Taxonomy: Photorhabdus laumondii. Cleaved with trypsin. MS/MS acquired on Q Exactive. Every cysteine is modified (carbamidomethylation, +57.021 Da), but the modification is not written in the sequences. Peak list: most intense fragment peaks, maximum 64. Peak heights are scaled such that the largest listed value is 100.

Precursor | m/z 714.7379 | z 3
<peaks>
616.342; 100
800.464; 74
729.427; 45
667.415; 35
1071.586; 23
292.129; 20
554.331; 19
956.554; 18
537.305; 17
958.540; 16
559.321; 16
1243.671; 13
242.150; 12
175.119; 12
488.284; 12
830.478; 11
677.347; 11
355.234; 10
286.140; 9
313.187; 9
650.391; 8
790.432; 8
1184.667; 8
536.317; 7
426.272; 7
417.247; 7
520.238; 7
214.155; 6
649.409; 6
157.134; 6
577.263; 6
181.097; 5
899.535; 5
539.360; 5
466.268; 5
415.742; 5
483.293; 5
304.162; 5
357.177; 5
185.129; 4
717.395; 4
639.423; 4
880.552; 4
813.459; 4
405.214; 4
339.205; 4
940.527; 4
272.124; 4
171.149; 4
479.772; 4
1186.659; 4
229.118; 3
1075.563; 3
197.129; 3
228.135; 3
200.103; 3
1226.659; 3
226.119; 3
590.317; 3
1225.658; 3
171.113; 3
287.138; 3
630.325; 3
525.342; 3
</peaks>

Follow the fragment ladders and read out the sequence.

Since the precursor at m/z 714.7379 has charge 3+, its neutral mass is 2141.192 Da.

Series: y; read from: C-terminus; start: water plus a proton (19.018):
y1 175.119: +156.101 = R
y2 304.162: +129.043 = E
y3 417.247: +113.085 = L/I
y4 488.284: +71.037 = A
y5 559.321: +71.037 = A
y6 616.342: +57.021 = G
y7 729.427: +113.085 = L/I
y8 800.464: +71.037 = A
y9 899.535: +99.071 = V
y10 956.554: +57.019 = G
y12 1184.667: +228.113 = possibly D + L/I, or E + V, or M + P
From the last y ion to the whole peptide (MH+): 957.53 = a gap (residues unknown)

b series, N-terminal residue first, counted from a proton (1.007):
b2 242.150: +241.143 = possibly L/I + Q
b3 355.234: +113.084 = L/I
b4 483.293: +128.059 = Q
b5 554.331: +71.038 = A
b6 667.415: +113.084 = L/I
b7 830.478: +163.063 = Y
b8 958.540: +128.062 = Q
b10 1186.659: +228.119 = possibly D + L/I, or E + V
b11 1243.671: +57.012 = G

Combined: <241.143>LQALYQ<228.119>GVALGAALER. These steps give only the mass of each gap. L stands for leucine or isoleucine, which have the same mass.

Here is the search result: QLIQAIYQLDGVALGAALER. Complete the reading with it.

QL accounts for the 241.143 gap (calc. 241.143).
LD accounts for the 228.119 gap (calc. 228.111).
Whole peptide: calculated 2141.184 Da, measured 2141.192.

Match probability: 99%
Interpreted peaks:
* 175.119 = y1 +R
* 304.162 = y2 +E
* 417.247 = y3 +L
* 488.284 = y4 +A
* 559.321 = y5 +A
* 616.342 = y6 +G
* 729.427 = y7 +L
* 800.464 = y8 +A
* 899.535 = y9 +V
* 956.554 = y10 +G
* 1184.667 = y12 +LD
* 242.150 = b2 +QL
* 355.234 = b3 +I
* 483.293 = b4 +Q
* 554.331 = b5 +A
* 667.415 = b6 +I
* 830.478 = b7 +Y
* 958.540 = b8 +Q
* 1186.659 = b10 +LD
* 1243.671 = b11 +G
* 287.138 = y2-NH3
* 466.268 = b4-NH3
* 536.317 = b5-H2O
* 537.305 = b5-NH3
* 649.409 = b6-H2O
* 650.391 = b6-NH3
* 813.459 = b7-NH3
* 940.527 = b8-H2O
* 1225.658 = b11-H2O
* 214.155 = a2
* 639.423 = a6
* 157.134 = int(AI-CO)
* 171.113 = int(VA)
* 185.129 = int(AI)
* 200.103 = int(QA)
* 228.135 = int(GVA)
* 229.118 = int(LD)
* 272.124 = int(DGV)
* 286.140 = int(LDG)
* 292.129 = int(YQ)
* 313.187 = int(IQA)
* 357.177 = int(QLD)
* 405.214 = int(IYQ)
* 426.272 = int(LIQA)
* 520.238 = int(YQLD)
* 1226.659 = b11-H2O 13C